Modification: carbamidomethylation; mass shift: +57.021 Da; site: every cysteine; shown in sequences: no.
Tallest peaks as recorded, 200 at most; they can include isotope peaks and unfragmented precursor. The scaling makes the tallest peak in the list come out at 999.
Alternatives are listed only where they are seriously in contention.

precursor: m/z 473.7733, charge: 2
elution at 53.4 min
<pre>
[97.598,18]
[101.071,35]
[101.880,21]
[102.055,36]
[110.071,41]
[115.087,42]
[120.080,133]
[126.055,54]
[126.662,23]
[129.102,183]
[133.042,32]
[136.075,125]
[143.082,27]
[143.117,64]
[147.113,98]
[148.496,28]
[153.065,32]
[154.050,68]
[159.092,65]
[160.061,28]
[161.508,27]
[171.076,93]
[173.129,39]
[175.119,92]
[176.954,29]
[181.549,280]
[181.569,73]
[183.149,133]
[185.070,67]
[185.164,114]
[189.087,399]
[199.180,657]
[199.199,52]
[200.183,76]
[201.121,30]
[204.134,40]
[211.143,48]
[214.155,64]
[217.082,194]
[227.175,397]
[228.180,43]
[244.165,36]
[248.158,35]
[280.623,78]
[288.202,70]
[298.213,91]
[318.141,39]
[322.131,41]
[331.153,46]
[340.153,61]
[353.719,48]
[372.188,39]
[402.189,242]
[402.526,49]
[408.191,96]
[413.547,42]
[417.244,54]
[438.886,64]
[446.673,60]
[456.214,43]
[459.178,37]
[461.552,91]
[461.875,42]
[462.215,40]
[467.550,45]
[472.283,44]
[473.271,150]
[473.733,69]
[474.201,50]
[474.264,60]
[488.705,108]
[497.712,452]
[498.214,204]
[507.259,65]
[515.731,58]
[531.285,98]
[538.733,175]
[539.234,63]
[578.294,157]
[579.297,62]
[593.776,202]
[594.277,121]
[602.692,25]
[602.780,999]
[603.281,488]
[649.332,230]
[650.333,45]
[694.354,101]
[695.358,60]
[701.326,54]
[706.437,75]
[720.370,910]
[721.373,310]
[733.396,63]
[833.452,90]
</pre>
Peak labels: 147.113 y1; 248.158 y2; 408.191 y3; 507.259 y4; 578.294 y5; 649.332 y6; 720.370 y7; 833.452 y8; 227.175 b2; 298.213 b3; 129.102 y1-H2O; 199.180 a2; 133.042 immonium C(cam); 200.183 a2 13C; 228.180 b2 13C; 579.297 y5 13C; 650.333 y6 13C; 721.373 y7 13C
Best candidate: LLAAAVCTK
Chance of being right: 99%
Elemental formula: C41H75N11O12S
Precursor error: +0.3 ppm
Explained intensity: 32%
Bonds covered: 8 of 8
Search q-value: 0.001
Observed mass: 945.532 Da

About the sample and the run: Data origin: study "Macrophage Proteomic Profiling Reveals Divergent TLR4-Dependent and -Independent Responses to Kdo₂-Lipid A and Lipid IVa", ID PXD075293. Sampled organism(s): Mus musculus. Experimental condition: strain: immortalized bone-marrow-derived macrophages (iBMDM); material: cells; genotype: wild type; treatment: Pam3CSK4 priming then transfected Kdo2-lipid A (double stimulation); time: 6 h priming then 24 h transfection. Protein cleavage by trypsin. The peptide ions were fragmented by HCD; the mass spectrometer was LTQ Orbitrap Elite.